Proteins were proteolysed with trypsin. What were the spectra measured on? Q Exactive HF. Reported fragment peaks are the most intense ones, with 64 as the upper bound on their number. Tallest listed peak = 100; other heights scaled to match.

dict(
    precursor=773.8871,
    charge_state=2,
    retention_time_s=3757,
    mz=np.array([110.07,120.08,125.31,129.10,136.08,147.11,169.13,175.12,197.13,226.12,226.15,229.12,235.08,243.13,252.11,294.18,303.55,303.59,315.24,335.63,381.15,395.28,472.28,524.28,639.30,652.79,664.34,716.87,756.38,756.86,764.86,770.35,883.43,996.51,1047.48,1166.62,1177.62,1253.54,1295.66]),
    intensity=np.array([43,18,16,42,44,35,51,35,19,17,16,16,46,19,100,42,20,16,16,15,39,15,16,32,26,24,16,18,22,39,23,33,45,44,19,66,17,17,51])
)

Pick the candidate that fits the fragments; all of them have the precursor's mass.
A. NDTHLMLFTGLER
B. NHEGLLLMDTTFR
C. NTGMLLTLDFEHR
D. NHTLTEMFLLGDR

It is B, NHEGLLLMDTTFR. How many b and y ions does each candidate match? 2 for A, 12 for B, 2 for C and 4 for D.

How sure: 99%
Fragment annotation:
- 175.12: y1
- 524.28: y4
- 639.30: y5
- 770.35: y6
- 883.43: y7
- 996.51: y8
- 1166.62: y10
- 1295.66: y11
- 716.87: y12(2+)
- 252.11: b2
- 381.15: b3
- 664.34: b6
- 235.08: b2-NH3
- 110.07: Imm-H
- 120.08: Imm-F